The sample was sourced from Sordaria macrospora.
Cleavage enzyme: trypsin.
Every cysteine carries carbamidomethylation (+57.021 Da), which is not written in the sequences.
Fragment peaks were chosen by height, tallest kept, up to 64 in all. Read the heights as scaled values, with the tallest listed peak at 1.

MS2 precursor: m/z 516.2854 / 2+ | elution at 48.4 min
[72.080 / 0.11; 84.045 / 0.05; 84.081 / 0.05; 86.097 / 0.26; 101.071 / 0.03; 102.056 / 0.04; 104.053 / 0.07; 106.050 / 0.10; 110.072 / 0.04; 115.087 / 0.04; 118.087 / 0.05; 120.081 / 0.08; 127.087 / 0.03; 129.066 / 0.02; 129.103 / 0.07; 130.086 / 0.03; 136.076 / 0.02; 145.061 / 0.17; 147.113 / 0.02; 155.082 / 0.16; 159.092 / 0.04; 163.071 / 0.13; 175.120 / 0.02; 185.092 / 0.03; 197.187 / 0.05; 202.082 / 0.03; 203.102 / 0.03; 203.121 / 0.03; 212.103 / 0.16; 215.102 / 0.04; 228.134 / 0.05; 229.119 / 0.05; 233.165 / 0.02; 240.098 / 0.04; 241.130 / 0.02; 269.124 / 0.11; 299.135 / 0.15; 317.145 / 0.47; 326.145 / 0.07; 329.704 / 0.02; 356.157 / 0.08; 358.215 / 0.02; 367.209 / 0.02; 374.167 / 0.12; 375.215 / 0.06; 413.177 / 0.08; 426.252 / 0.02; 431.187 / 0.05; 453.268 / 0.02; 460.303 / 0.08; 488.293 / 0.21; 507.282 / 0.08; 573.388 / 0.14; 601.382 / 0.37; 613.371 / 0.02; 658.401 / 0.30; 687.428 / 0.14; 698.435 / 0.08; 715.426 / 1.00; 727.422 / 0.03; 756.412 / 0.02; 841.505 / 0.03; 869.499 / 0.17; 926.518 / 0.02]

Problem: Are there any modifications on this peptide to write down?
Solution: Negative.

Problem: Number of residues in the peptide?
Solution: 11 residues.

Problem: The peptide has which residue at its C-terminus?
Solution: Residue: serine (S).

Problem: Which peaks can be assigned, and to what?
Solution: 86.097 is imm(L/I); 106.050 is y1; 120.081 is imm(F); 127.087 is internal GP-CO; 145.061 is y2-H2O; 155.082 is internal GP; 163.071 is y2; 202.082 is y3-H2O; 212.103 is internal GGP; 228.134 is internal LGG; 269.124 is internal GGPG; 299.135 is y4-H2O; 317.145 is y4; 329.704 is b6++; 356.157 is y5-H2O; 358.215 is b7++; 374.167 is y5; 375.215 is b3; 413.177 is y6-H2O; 426.252 is b9-H2O++; 431.187 is y6; 460.303 is a4; 488.293 is b4; 507.282 is prec-H2O++; 573.388 is a5; 601.382 is b5; 658.401 is b6; 687.428 is a7; 715.426 is b7; 841.505 is a9; 869.499 is b9; 926.518 is b10

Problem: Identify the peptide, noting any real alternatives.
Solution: RFALLGGPGGS - confident, 99%

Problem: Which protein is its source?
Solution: Actin-related protein 3 (SMACR_02441, A0A8S8ZND9), residues 429 to 439.

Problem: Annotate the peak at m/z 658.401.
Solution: m/z 658.401 is assigned as b6, that is, the first 6 residues (RFALLG), charge 1+.